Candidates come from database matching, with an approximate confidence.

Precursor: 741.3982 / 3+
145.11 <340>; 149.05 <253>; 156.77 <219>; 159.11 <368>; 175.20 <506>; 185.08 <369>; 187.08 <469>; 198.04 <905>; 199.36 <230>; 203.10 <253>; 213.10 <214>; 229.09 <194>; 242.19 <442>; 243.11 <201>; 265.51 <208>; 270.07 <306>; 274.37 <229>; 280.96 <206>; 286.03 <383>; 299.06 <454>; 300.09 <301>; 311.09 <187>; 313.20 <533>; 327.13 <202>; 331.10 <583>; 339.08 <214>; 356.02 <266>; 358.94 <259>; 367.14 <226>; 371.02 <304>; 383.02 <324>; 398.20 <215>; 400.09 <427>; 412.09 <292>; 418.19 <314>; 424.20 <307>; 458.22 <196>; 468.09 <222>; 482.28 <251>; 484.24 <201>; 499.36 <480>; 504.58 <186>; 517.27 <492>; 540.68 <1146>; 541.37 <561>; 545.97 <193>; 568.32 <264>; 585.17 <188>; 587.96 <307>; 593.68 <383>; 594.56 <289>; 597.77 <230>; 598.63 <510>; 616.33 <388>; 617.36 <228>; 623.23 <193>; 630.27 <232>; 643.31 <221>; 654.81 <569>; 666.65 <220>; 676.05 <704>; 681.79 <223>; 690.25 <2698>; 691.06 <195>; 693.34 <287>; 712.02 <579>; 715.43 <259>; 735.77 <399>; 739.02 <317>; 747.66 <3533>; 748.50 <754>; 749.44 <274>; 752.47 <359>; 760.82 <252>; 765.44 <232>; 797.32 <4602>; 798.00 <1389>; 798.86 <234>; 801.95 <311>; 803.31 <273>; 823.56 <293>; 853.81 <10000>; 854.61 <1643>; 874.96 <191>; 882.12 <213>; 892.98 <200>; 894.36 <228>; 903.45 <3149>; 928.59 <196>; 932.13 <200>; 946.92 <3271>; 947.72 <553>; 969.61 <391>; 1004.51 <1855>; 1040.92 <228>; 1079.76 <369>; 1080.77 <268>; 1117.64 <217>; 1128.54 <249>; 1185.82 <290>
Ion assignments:
145.11 b2
175.20 y1
198.04 b3-H2O
331.10 b4
418.19 b5
517.27 b6
540.68 y10++
630.27 b7
690.25 y13++
747.66 y14++
797.32 y15++
853.81 y16++
903.45 y17++
946.92 y18++
1004.51 y19++
1079.76 y10
1080.77 y10 13C
Peptide: GSADSVLVDAIDAILPARGPER, 99%
Calculated mass: 2221.1703 Da | Precursor mass error: +1.1 ppm | Intensity explained: 56% | Cleavages seen: 10 of 21 | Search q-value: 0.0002 | Source protein: Glutamate--tRNA ligase 1 (gltX1, A9W910) | Location: 316-337 | Protein's organism: Methylorubrum extorquens | Order not shown by the fragments: G1-S2, A10-D12, A13-E21

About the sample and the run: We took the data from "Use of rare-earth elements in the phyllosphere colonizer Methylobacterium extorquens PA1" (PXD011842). The sample was taken from Methylorubrum extorquens PA1. Sample details: strain: PA1; material: bacterial cells. Protease used: trypsin. How were the spectra acquired? On Orbitrap Fusion, using HCD. Low-resolution MS/MS; allow 0.5 m/z on fragment masses.